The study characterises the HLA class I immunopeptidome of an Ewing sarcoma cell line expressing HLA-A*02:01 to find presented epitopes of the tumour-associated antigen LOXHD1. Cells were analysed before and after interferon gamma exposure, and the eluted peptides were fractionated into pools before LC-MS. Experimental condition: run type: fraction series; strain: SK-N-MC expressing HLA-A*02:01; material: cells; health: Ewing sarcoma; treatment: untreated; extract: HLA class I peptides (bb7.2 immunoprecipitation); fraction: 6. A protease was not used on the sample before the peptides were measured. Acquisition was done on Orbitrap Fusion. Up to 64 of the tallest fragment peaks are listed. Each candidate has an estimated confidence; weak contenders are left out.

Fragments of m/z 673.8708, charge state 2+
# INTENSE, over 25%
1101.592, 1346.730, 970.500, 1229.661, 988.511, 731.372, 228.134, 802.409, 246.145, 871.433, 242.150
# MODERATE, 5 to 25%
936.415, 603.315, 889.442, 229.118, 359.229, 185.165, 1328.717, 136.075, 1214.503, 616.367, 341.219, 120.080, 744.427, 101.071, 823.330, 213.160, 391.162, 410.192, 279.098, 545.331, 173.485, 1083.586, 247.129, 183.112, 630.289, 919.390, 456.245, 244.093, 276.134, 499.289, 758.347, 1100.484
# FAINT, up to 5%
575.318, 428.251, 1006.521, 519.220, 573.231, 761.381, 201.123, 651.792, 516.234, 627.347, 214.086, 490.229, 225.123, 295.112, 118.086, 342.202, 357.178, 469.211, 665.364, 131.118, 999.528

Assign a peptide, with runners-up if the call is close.
VIQDFQASVLQV (99%)

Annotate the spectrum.
118.086: y1
246.145: y2
359.229: y3
545.331: y5
616.367: y6
744.427: y7
1006.521: y9
213.160: b2
341.219: b3
456.245: b4
603.315: b5
731.372: b6
802.409: b7
889.442: b8
988.511: b9
1101.592: b10
1229.661: b11
228.134: y2-H2O
229.118: y2-NH3
342.202: y3-NH3
871.433: b8-H2O
970.500: b9-H2O
1083.586: b10-H2O
185.165: a2
428.251: a4
575.318: a5
1346.730: precursor
242.150: int IQ
244.093: int QD
276.134: int FQ
357.178: int IQD
391.162: int QDF
519.220: int QDFQ
101.071: immonium Q
120.080: immonium F

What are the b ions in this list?
b2, b3, b4, b5, b6, b7, b8, b9, b10 and b11.

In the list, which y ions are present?
y1, y2, y3, y5, y6, y7 and y9.

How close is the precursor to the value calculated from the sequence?
Theory gives m/z 673.8694; the error is then +2.1 ppm.